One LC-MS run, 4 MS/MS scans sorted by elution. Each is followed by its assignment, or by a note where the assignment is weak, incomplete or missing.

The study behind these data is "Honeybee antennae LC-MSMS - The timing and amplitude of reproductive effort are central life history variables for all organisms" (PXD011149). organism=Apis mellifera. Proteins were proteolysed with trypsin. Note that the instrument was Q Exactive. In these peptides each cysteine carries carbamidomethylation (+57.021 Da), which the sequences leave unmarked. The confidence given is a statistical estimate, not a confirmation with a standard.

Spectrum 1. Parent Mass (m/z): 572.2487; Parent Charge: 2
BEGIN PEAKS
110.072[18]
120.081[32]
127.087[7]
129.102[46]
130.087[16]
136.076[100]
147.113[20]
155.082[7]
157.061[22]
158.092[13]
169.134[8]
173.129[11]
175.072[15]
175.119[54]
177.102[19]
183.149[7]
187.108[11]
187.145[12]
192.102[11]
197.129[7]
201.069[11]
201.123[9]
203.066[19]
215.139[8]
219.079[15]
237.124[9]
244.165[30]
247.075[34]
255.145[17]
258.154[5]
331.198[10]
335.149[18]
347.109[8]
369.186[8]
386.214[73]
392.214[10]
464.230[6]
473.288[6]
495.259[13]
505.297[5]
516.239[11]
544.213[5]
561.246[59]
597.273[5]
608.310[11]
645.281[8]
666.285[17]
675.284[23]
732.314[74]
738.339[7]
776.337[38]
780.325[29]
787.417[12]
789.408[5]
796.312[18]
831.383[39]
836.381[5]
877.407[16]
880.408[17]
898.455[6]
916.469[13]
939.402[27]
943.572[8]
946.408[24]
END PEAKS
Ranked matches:
  GFYTNPECR	0.95
Chemical formula: C49H70N14O16S
Precursor mass error: +1.2 ppm
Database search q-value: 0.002
Taxon: Apis mellifera
Precursor neutral mass: 1142.483 Da
What each peak is: 175.119: y1, 335.149: y2, 561.246: y4, 675.284: y5, 776.337: y6, 939.402: y7, 158.092: y1-NH3, 544.213: y4-NH3, 177.102: a2, 120.081: immonium F, 136.076: immonium Y

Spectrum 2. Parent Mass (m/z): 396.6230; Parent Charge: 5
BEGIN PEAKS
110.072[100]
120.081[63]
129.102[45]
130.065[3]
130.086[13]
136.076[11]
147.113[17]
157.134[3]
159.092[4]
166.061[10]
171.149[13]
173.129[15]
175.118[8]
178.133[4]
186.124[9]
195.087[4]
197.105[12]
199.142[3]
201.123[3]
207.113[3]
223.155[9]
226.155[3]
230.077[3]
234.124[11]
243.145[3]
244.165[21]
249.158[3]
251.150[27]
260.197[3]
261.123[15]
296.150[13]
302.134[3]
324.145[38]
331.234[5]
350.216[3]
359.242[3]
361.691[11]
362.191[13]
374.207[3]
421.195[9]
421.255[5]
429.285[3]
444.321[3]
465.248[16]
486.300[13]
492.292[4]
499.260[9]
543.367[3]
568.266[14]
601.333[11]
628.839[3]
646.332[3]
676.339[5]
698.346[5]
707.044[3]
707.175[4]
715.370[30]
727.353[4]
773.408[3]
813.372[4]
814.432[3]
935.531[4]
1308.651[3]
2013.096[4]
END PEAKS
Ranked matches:
  VIHPYLPSHPQHEIAIK	0.90
Chemical formula: C93H143N25O23
Precursor mass error: -0.1 ppm
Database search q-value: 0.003
Taxon: Apis mellifera
Precursor neutral mass: 1978.079 Da
What each peak is: 147.113: y1, 260.197: y2, 331.234: y3, 444.321: y4, 935.531: y8, 628.839: y11²⁺, 350.216: b3, 129.102: y1-H2O, 130.086: y1-NH3, 374.207: int PYL, 676.339: int PQHEIA, 110.072: immonium H, 136.076: immonium Y
Another precursor seems to contribute: HWPFTVVNDGGKPK, charge 4, m/z 396.21; its peaks: 244.165: y2, 324.145: b2, 421.195: b3, 429.285: y4, 486.300: y5, 568.266: b4, 601.333: y6, 715.370: y7

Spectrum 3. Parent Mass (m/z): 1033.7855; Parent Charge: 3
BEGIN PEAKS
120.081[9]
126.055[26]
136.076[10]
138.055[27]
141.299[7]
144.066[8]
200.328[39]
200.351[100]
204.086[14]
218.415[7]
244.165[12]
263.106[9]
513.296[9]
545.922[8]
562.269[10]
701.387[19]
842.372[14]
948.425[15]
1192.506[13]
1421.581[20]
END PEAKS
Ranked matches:
  NSLKGEEEIFDMDGINDDESCPTASTPK	0.60
Precursor neutral mass: 3098.335 Da
What each peak is: 244.165: y2, 701.387: y7, 1192.506: y11, 1421.581: y13, 120.081: immonium F

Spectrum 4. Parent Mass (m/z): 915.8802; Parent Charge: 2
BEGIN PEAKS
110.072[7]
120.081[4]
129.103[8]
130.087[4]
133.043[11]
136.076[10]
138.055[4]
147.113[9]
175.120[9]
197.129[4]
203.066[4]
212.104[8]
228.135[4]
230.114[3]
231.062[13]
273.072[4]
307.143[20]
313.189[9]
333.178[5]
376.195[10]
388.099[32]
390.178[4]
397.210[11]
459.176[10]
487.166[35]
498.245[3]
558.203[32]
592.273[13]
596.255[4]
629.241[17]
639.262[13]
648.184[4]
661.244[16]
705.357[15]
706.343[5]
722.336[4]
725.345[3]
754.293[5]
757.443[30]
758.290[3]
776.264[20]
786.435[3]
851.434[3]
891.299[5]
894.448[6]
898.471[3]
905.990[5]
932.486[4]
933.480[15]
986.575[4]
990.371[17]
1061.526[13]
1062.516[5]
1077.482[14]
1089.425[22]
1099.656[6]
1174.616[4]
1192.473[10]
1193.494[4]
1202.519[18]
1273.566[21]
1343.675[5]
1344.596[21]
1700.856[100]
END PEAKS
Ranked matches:
  NLSEEELFDACESCK	0.45
Precursor neutral mass: 1829.746 Da
What each peak is: 147.113: y1, 307.143: y2, 754.293: y6, 228.135: b2, 1077.482: b9, 129.103: y1-H2O, 130.087: y1-NH3, 120.081: immonium F, 133.043: immonium C(cam)
Another precursor seems to contribute: VAMSHPTAVTACNLDLENLITDSNR, charge 3, m/z 914.78; its peaks: 175.120: y1, 376.195: y3, 592.273: y5, 705.357: y6, 894.448: b9, 932.486: y8, 1061.526: y9, 1174.616: y10